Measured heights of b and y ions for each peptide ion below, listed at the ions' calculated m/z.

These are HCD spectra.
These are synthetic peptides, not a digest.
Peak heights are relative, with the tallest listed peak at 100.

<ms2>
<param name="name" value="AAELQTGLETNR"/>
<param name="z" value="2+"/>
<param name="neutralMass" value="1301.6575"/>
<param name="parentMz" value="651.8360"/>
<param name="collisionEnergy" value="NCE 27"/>
<m_z>143.081 175.119 272.124 289.162 385.208 390.210 459.736 513.267 516.278 519.252 580.799 614.314 616.318 632.336 671.336 689.358 784.420 790.405 913.463 918.464 1014.510 1031.548 1160.591</m_z>
<abundance>33 3 68 5 25 15 5 10 7 25 3 10 2 12 3 65 3 100 1 71 3 24 6</abundance>
<assignment>"b2" "y1" "b3" "y2" "b4" "y3" "y8²⁺" "b5" "y9²⁺" "y4" "y10²⁺" "b6" "y11²⁺" "y5" "b7" "y6" "b8" "y7" "b9" "y8" "b10" "y9" "y10"</assignment>
</ms2>

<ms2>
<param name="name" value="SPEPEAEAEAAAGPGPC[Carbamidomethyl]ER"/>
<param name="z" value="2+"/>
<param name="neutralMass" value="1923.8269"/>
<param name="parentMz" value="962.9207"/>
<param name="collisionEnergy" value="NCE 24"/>
<m_z>175.119 185.092 314.135 540.230 561.245 611.267 715.319 740.310 772.341 806.357 811.347 843.378 870.878 914.415 919.405 940.389 985.452 1011.427 1082.464 1114.495 1153.501 1185.532 1210.522 1314.574 1385.611 1611.707</m_z>
<abundance>8 8 20 6 7 15 36 23 70 100 5 46 14 30 10 12 29 14 16 20 28 26 7 16 11 14</abundance>
<assignment>"y1" "b2" "b3" "b5" "y4" "b6" "y6" "b7" "y7" "y16²⁺" "b8" "y8" "y17²⁺" "y9" "y18²⁺" "b9" "y10" "b10" "b11" "y11" "b12" "y12" "b13" "y13" "y14" "y16"</assignment>
</ms2>

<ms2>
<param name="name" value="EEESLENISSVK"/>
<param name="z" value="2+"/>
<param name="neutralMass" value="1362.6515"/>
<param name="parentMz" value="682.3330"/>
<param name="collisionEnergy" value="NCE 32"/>
<m_z>147.113 246.181 259.092 333.213 388.135 420.245 533.329 647.372 776.415 889.499 976.531 1105.573</m_z>
<abundance>28 15 28 22 4 51 19 46 100 45 58 34</abundance>
<assignment>"y1" "y2" "b2" "y3" "b3" "y4" "y5" "y6" "y7" "y8" "y9" "y10"</assignment>
</ms2>

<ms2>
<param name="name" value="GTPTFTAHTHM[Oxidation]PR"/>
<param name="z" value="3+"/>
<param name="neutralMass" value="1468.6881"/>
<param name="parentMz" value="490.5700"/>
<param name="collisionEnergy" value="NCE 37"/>
<m_z>159.076 175.119 272.172 278.637 329.160 397.690 419.207 433.208 483.732 556.266 557.267 607.790 656.317 657.314 794.373 865.410 966.457 1113.526 1214.573</m_z>
<abundance>64 18 56 9 20 51 35 29 51 72 94 100 33 91 48 36 24 7 3</abundance>
<assignment>"b2" "y1" "y2" "y4²⁺" "y5²⁺" "y6²⁺" "y3" "y7²⁺" "y8²⁺" "y4" "y9²⁺" "y10²⁺" "y11²⁺" "y5" "y6" "y7" "y8" "y9" "y10"</assignment>
</ms2>

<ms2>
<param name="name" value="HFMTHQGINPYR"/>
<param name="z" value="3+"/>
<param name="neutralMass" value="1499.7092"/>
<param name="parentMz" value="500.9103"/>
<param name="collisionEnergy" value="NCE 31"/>
<m_z>175.119 285.135 327.644 391.674 416.175 420.185 424.225 435.235 476.727 492.754 517.223 533.748 543.278 549.278 608.798 654.282 662.362 682.332 719.383 839.362 847.442 984.501</m_z>
<abundance>21 26 15 35 3 48 3 41 8 25 12 21 11 51 16 25 17 39 100 3 40 3</abundance>
<assignment>"y1" "b2" "b5²⁺" "b6²⁺" "b3" "b7²⁺" "y7²⁺" "y3" "b8²⁺" "y8²⁺" "b4" "b9²⁺" "y9²⁺" "y4" "y10²⁺" "b5" "y5" "y11²⁺" "y6" "b7" "y7" "y8"</assignment>
</ms2>